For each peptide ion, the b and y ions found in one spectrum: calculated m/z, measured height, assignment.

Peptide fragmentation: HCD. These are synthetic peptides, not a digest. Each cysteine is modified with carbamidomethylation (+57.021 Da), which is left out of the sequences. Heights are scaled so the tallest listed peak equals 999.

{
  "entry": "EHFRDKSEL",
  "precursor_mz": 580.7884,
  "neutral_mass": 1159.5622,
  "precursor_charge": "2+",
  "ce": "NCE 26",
  "m_z": [261.145, 267.109, 348.177, 407.204, 450.720, 476.271, 515.241, 516.267, 685.305, 747.400, 813.400, 894.468, 900.432],
  "I": [50, 260, 100, 70, 160, 60, 999, 440, 130, 70, 220, 480, 80],
  "assignment": ["y2", "b2", "y3", "b6²⁺", "b7²⁺", "y4", "b8²⁺", "y8²⁺", "b5", "y6", "b6", "y7", "b7"]
}

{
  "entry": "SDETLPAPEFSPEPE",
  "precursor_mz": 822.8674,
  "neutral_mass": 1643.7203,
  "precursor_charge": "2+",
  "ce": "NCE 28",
  "m_z": [148.060, 203.066, 245.113, 332.109, 433.157, 471.209, 546.241, 558.241, 714.330, 931.404, 1099.494, 1271.579, 1400.622],
  "I": [150, 60, 999, 40, 130, 130, 120, 70, 70, 250, 410, 50, 50],
  "assignment": ["y1", "b2", "y2", "b3", "b4", "y4", "b5", "y5", "b7", "y8", "y10", "b12", "b13"]
}

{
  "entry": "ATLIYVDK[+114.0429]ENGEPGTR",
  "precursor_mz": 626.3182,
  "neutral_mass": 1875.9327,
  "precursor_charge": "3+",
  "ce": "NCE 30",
  "m_z": [173.092, 175.119, 215.624, 286.176, 333.188, 399.260, 430.241, 551.268, 559.283, 608.781, 616.305, 658.315, 730.348, 739.847, 796.389, 859.390, 1101.528, 1216.555, 1315.624],
  "I": [180, 100, 80, 130, 40, 60, 999, 120, 100, 190, 220, 200, 320, 450, 140, 280, 70, 190, 60],
  "assignment": ["b2", "y1", "y4²⁺", "b3", "y3", "b4", "y4", "y9²⁺", "y5", "y10²⁺", "y6", "y11²⁺", "y7", "y12²⁺", "y13²⁺", "y8", "y9", "y10", "y11"]
}

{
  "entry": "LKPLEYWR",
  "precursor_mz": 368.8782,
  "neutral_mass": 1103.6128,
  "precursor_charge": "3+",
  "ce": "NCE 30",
  "m_z": [175.119, 242.186, 262.634, 339.239, 361.198, 432.224, 496.272, 524.262, 653.304, 766.388, 863.441],
  "I": [490, 50, 60, 70, 839, 120, 200, 999, 410, 240, 320],
  "assignment": ["y1", "b2", "y3²⁺", "b3", "y2", "y6²⁺", "y7²⁺", "y3", "y4", "y5", "y6"]
}

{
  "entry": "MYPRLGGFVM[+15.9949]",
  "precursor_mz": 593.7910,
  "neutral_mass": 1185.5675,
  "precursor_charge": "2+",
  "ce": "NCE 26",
  "m_z": [166.053, 265.122, 295.111, 412.190, 446.739, 461.734, 469.212, 511.268, 526.233, 528.271, 548.265, 639.317, 661.349, 718.370, 775.392, 795.418, 892.471, 922.460, 1021.529, 1055.534],
  "I": [599, 200, 260, 20, 749, 20, 10, 20, 20, 70, 30, 20, 40, 30, 30, 20, 999, 200, 400, 50],
  "assignment": ["y1", "y2", "b2", "y3", "y8²⁺", "b8²⁺", "y4", "b9²⁺", "y5", "y9²⁺", "b4", "y6", "b5", "b6", "b7", "y7", "y8", "b8", "b9", "y9"]
}

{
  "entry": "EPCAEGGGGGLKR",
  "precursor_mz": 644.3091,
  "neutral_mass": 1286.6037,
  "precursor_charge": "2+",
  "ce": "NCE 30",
  "m_z": [175.119, 303.214, 387.133, 415.728, 451.246, 458.170, 473.319, 530.341, 531.261, 579.788, 587.362, 701.405, 830.448, 901.485, 1061.516, 1113.499],
  "I": [160, 50, 50, 40, 50, 40, 20, 50, 310, 330, 120, 999, 539, 240, 160, 20],
  "assignment": ["y1", "y2", "b3", "y9²⁺", "y10²⁺", "b4", "y4", "y5", "y11²⁺", "y12²⁺", "y6", "y8", "y9", "y10", "y11", "b12"]
}

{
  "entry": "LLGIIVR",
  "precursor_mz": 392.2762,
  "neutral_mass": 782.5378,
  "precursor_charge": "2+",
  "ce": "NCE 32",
  "m_z": [175.119, 227.175, 274.187, 284.197, 387.271, 500.355, 557.377, 670.461],
  "I": [120, 90, 50, 150, 110, 60, 999, 300],
  "assignment": ["y1", "b2", "y2", "b3", "y3", "y4", "y5", "y6"]
}

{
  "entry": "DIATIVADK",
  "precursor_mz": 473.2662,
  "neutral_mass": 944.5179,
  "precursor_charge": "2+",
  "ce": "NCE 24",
  "m_z": [147.113, 229.118, 262.140, 300.155, 333.177, 359.211, 401.203, 432.245, 545.329, 646.377, 717.414],
  "I": [10, 370, 20, 80, 50, 10, 30, 90, 90, 250, 999],
  "assignment": ["y1", "b2", "y2", "b3", "y3", "y7²⁺", "b4", "y4", "y5", "y6", "y7"]
}

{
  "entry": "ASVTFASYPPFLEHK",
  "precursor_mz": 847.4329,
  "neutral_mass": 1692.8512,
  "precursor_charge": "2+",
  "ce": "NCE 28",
  "m_z": [147.113, 159.076, 258.145, 284.172, 359.193, 413.214, 434.240, 506.261, 526.298, 559.287, 577.298, 594.806, 664.330, 668.340, 673.367, 718.864, 768.398, 770.420, 827.393, 867.472, 1030.536, 1117.568, 1188.605, 1335.673, 1436.721],
  "I": [30, 20, 30, 70, 120, 40, 20, 50, 40, 60, 30, 20, 20, 20, 20, 40, 20, 80, 10, 999, 210, 340, 320, 150, 70],
  "assignment": ["y1", "b2", "b3", "y2", "b4", "y3", "y7²⁺", "b5", "y4", "y9²⁺", "b6", "y10²⁺", "b7", "y11²⁺", "y5", "y12²⁺", "y13²⁺", "y6", "b8", "y7", "y8", "y9", "y10", "y11", "y12"]
}

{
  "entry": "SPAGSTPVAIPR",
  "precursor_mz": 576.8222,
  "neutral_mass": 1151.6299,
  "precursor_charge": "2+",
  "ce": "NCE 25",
  "m_z": [175.119, 185.092, 256.129, 272.172, 313.151, 326.711, 377.235, 385.256, 400.183, 456.293, 484.780, 501.230, 533.306, 555.361, 652.414, 697.352, 753.462, 768.389, 840.494, 881.473, 897.515, 968.552],
  "I": [20, 280, 290, 290, 170, 40, 10, 80, 140, 80, 40, 220, 480, 30, 999, 20, 290, 40, 240, 120, 529, 400],
  "assignment": ["y1", "b2", "b3", "y2", "b4", "y6²⁺", "y7²⁺", "y3", "b5", "y4", "y10²⁺", "b6", "y11²⁺", "y5", "y6", "b8", "y7", "b9", "y8", "b10", "y9", "y10"]
}

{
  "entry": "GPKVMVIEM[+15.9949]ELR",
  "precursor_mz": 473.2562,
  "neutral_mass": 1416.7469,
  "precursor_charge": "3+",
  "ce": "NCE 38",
  "m_z": [155.081, 175.119, 283.176, 288.203, 382.245, 417.246, 513.285, 564.281, 612.354, 693.324, 725.438, 806.408],
  "I": [122, 439, 329, 719, 414, 353, 816, 292, 999, 402, 85, 73],
  "assignment": ["b2", "y1", "b3", "y2", "b4", "y3", "b5", "y4", "b6", "y5", "b7", "y6"]
}

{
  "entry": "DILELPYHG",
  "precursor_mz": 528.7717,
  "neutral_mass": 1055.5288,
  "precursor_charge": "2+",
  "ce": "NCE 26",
  "m_z": [213.098, 229.118, 293.653, 342.202, 376.162, 414.716, 471.245, 473.214, 584.329, 586.298, 715.341, 828.425],
  "I": [200, 799, 20, 280, 40, 360, 250, 789, 40, 719, 629, 999],
  "assignment": ["y2", "b2", "y5²⁺", "b3", "y3", "y7²⁺", "b4", "y4", "b5", "y5", "y6", "y7"]
}